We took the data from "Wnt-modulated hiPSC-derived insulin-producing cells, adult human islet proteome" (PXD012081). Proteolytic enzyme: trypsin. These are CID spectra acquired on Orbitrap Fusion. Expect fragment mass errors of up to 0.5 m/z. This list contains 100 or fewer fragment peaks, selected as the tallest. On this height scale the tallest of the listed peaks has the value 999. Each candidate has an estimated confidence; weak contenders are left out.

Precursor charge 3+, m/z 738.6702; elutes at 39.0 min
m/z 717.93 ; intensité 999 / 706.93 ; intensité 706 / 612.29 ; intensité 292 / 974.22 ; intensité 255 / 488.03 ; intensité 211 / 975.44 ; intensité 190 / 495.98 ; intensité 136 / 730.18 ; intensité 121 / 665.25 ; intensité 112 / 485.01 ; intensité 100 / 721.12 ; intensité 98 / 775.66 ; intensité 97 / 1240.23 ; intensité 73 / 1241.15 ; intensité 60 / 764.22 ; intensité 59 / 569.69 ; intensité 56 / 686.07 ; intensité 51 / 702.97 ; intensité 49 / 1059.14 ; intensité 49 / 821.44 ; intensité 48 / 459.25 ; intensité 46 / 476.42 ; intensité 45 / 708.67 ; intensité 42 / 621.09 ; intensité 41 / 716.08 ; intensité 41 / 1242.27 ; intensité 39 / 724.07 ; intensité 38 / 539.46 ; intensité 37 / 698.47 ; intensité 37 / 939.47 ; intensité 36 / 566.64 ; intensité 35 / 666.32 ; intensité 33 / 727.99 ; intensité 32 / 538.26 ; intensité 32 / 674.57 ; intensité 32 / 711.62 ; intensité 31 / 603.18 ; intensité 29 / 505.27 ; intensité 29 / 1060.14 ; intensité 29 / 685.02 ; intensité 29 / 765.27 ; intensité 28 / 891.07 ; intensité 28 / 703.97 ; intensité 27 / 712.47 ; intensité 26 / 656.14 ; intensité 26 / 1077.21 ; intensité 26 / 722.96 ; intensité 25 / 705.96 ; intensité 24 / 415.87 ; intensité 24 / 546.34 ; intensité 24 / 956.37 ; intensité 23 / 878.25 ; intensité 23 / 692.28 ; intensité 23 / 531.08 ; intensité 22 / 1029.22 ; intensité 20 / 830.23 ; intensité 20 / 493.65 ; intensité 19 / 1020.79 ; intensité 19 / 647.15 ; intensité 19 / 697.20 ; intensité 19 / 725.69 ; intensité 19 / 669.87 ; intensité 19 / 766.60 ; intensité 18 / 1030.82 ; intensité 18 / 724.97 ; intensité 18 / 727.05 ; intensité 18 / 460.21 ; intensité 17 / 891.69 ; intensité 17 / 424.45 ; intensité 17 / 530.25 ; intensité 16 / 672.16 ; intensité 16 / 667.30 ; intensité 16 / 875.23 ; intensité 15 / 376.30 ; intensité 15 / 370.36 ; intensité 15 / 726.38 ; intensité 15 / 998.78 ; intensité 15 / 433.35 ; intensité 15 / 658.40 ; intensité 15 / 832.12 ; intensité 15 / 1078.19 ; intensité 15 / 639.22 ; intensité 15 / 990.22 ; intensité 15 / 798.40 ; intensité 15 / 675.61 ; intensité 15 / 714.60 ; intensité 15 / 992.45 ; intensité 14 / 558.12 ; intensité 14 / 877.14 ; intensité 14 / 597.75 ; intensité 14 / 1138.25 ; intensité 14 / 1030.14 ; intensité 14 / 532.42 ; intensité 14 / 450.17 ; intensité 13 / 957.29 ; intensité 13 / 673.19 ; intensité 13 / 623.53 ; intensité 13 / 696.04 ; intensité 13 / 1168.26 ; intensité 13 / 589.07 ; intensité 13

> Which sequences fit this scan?
(tmt)-QTPC(cam)NC(cam)SYPLVC(cam)DSQR, probability 99%

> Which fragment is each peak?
{"b2": 459.25, "b2 isotope": 460.21, "y4-NH3 or y8++": 488.03, "y4": 505.27, "y5": 665.25, "y5 isotope": 666.32, "b4": 716.08, "y6": 764.22, "y6 isotope": 765.27, "b11++": 775.66, "b5": 830.23, "y14++": 878.25, "y8": 974.22, "b7": 1077.21, "b7 isotope": 1078.19, "b8": 1240.23, "b8 isotope": 1241.15}

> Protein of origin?
tRNA (carboxymethyluridine(34)-5-O)-methyltransferase ALKBH8 (ALKBH8, Q96BT7), residues 338 to 353.